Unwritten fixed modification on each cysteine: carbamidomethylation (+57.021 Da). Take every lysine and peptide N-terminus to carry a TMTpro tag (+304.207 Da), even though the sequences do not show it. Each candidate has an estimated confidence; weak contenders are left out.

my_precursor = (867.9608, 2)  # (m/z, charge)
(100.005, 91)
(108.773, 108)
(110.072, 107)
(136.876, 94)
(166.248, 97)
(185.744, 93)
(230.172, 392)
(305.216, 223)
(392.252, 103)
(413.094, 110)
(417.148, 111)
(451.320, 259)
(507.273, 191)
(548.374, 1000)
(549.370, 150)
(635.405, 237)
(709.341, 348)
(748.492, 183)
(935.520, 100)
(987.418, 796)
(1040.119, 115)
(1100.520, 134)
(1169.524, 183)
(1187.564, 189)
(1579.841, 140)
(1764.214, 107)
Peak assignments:
305.216,tag ion
392.252,b1
451.320,y1
507.273,b2
548.374,y2
635.405,y3
709.341,b4
748.492,y4
987.418,b6
1100.520,b7
1169.524,b8-H2O
Candidate: SDSDYDLSPK (0.99)
Modifications: only the fixed ones | Elemental formula: C63[13C]14H121N13[15N]4O27 | Precursor error: +5.9 ppm | Matched intensity: 65% | Backbone bonds with an ion: 7 of 9 | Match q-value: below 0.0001 | Measured neutral mass: 1733.907 Da

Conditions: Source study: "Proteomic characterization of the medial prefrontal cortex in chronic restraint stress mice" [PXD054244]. Sample: Mus musculus. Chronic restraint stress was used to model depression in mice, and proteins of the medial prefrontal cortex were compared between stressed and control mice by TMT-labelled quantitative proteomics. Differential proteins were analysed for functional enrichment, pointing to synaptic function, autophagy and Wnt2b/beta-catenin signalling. Sample conditions: material: medial prefrontal cortex. The protease here was trypsin. Mass spectrometer: Orbitrap Fusion Lumos.